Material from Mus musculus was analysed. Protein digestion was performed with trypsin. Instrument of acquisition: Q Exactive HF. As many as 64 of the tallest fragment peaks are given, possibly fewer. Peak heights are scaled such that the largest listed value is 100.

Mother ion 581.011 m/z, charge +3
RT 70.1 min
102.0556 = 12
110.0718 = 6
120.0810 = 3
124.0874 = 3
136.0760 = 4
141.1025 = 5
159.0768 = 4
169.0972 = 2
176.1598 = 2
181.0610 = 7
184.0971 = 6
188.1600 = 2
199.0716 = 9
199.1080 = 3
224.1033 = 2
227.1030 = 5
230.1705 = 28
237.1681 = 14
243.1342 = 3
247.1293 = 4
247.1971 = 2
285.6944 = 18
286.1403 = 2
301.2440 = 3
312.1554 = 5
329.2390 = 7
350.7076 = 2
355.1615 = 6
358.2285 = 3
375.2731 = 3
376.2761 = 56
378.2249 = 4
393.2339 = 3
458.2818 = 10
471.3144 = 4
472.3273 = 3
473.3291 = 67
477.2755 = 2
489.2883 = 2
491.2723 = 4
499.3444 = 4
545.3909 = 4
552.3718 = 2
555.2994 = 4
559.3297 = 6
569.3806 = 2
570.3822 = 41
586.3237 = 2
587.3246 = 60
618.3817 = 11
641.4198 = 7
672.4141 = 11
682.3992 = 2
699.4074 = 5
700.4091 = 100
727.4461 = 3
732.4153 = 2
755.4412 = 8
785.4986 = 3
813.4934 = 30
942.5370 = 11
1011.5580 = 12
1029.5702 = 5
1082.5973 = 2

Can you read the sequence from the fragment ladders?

The precursor ion at m/z 581.011 carries charge 3+, so its neutral mass is 1740.011 Da.

y series, C-terminal end first, starting from the mass of water plus a proton (19.018):
y1 376.2761: +357.2583 = K(+229.16)
y2 473.3291: +97.0530 = P
y3 570.3822: +97.0531 = P
y4 641.4198: +71.0376 = A
MH+ exceeds the last y ion by 1099.60, corresponding to a stretch that the mass alone does not identify

Starting from a proton (1.007), the b series reads from the N-terminus:
b1 329.2390: +328.2317 = V with the terminal +229.16
b2 458.2818: +129.0428 = E
b3 587.3246: +129.0428 = E
b4 700.4091: +113.0845 = L/I
b5 813.4934: +113.0843 = L/I
b6 942.5370: +129.0436 = E
b7 1029.5702: +87.0332 = S

Between the cleavages of b 1029.5702 and y 641.4198, by the precursor mass: 71.04 = A

The spectrum is assigned to (+229.16)-VEELIESAAPPK(+229.16), calculated mass 1740.007 Da. The masses do not tell L from I, so that choice is not read from the ladders.

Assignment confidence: 0.99
Identified fragments:
  376.2761 y1
  473.3291 y2
  237.1681 y2(2+)
  570.3822 y3
  285.6944 y3(2+)
  641.4198 y4
  329.2390 b1
  458.2818 b2
  587.3246 b3
  700.4091 b4
  813.4934 b5
  942.5370 b6
  1029.5702 b7
  552.3718 y3-H2O
  682.3992 b4-H2O
  1011.5580 b7-H2O
  1082.5973 b8-H2O
  301.2440 a1
  559.3297 a3
  672.4141 a4
  785.4986 a5
  141.1025 int. AP-CO
  159.0768 int. SA
  169.0972 int. AP
  243.1342 int. EL
  102.0556 immonium E
  230.1705 whole tag